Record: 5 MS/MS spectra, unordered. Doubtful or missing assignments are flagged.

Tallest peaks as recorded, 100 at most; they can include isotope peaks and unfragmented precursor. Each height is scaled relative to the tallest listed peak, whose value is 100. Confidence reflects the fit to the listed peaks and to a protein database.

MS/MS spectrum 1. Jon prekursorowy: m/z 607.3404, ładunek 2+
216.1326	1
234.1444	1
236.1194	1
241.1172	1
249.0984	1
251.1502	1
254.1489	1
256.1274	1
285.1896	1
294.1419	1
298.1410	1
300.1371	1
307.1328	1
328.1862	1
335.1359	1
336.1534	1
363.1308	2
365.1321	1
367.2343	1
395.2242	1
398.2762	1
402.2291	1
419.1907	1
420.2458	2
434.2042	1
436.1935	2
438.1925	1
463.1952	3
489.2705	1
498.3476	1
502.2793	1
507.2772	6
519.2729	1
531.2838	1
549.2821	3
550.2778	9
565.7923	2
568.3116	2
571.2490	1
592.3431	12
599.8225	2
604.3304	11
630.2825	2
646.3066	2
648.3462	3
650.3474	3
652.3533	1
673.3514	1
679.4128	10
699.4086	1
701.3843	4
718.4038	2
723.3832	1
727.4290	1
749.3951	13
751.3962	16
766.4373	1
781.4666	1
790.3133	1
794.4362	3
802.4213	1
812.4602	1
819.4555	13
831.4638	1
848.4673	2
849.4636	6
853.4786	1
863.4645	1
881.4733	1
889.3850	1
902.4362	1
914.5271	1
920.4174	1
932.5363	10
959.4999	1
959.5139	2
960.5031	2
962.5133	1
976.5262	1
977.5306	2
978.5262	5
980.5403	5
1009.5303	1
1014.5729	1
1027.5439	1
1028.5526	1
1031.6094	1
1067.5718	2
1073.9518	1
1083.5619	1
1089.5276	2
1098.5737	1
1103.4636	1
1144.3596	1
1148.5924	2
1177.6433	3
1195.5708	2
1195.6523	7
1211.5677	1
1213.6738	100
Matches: unidentified

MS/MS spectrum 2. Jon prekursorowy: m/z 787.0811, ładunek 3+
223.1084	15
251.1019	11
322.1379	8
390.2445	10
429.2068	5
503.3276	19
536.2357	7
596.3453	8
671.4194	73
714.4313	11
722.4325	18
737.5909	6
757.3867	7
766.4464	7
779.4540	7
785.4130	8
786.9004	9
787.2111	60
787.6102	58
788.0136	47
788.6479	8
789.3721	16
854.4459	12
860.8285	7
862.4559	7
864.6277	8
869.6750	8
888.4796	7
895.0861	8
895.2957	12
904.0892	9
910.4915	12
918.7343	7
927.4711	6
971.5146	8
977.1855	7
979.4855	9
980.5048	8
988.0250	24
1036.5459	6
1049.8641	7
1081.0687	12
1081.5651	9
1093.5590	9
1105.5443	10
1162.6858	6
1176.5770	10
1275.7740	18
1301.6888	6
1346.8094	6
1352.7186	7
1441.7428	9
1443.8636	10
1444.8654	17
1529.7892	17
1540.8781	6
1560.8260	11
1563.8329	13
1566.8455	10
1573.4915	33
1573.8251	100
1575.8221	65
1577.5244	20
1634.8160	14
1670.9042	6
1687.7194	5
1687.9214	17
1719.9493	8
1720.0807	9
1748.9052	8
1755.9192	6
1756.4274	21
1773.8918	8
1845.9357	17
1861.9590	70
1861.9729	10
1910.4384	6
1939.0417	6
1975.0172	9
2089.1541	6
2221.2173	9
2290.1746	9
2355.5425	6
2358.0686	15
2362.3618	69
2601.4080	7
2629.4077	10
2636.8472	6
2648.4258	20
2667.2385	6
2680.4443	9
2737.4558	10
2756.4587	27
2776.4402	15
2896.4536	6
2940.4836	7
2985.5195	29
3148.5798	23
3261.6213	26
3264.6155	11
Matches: not identified

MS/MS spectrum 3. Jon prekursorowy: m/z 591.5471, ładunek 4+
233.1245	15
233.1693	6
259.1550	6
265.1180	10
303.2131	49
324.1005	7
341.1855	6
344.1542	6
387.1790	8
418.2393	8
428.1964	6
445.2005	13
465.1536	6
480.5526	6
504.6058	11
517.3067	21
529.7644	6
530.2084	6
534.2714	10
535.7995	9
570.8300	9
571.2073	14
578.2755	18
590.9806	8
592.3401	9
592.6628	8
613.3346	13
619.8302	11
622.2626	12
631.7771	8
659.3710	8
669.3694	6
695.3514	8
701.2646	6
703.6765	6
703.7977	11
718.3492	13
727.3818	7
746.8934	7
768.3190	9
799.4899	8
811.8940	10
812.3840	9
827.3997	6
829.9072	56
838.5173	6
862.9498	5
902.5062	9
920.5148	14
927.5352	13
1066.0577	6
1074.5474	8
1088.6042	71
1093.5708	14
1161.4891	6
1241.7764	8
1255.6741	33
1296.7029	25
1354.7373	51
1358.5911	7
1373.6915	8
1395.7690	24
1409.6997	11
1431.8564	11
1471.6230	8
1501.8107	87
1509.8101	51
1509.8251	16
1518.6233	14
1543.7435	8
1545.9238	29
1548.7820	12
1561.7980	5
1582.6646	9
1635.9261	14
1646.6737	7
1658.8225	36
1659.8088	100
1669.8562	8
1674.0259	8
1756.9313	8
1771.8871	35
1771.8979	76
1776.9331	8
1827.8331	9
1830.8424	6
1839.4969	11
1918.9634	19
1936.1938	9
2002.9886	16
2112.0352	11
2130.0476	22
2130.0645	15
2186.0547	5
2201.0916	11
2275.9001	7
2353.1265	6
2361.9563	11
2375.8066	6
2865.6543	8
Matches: none found

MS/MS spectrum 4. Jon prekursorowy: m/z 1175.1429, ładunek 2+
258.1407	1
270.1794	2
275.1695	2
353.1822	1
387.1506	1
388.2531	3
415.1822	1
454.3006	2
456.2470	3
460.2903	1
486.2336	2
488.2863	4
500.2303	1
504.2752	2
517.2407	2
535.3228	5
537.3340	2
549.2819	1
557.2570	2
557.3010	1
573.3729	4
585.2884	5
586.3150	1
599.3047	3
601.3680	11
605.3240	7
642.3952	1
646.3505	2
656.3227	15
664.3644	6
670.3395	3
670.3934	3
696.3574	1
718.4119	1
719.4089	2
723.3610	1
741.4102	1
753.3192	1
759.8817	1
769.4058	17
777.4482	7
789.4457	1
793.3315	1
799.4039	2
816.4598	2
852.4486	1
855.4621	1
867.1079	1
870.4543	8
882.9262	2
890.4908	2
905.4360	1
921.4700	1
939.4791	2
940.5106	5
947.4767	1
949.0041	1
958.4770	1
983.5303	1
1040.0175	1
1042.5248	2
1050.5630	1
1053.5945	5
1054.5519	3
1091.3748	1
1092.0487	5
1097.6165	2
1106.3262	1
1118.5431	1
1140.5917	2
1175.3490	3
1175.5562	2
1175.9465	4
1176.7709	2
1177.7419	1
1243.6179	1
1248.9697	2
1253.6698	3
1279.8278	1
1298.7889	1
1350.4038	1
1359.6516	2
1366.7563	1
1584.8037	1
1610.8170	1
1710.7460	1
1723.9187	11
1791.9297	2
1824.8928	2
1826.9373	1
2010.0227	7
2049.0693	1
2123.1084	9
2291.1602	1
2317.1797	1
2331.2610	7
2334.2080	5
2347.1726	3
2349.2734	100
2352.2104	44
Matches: unassigned

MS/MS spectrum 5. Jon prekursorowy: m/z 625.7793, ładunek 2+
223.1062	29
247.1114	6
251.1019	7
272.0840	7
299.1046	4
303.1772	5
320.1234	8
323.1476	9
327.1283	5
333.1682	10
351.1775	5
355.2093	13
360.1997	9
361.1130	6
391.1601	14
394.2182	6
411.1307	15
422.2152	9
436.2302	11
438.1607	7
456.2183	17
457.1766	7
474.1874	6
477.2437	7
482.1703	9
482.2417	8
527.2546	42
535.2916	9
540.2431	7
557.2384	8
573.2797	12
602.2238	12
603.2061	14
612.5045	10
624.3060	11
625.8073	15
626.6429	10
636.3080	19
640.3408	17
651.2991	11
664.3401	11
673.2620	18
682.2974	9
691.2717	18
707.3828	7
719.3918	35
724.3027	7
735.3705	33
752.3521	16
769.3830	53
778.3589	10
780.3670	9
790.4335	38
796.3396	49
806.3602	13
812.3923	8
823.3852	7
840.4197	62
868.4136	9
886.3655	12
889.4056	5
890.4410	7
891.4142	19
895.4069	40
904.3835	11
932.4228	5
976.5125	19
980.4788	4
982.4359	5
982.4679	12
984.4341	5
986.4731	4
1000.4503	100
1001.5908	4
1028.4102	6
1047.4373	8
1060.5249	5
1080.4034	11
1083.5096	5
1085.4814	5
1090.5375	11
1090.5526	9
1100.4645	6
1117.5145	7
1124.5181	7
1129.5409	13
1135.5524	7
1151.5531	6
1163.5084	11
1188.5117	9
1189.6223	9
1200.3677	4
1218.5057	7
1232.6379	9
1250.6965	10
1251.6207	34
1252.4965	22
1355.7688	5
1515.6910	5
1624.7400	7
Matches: no reliable match

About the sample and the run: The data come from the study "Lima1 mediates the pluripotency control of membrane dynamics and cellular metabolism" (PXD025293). Sample: Mus musculus. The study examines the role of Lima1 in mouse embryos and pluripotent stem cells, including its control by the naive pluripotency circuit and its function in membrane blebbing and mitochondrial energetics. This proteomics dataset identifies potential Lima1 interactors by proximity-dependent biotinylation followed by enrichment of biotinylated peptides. Cleavage enzyme: trypsin. Data acquired on timsTOF Pro. Where isotope peaks gave a fragment's charge, it was converted to its singly charged m/z.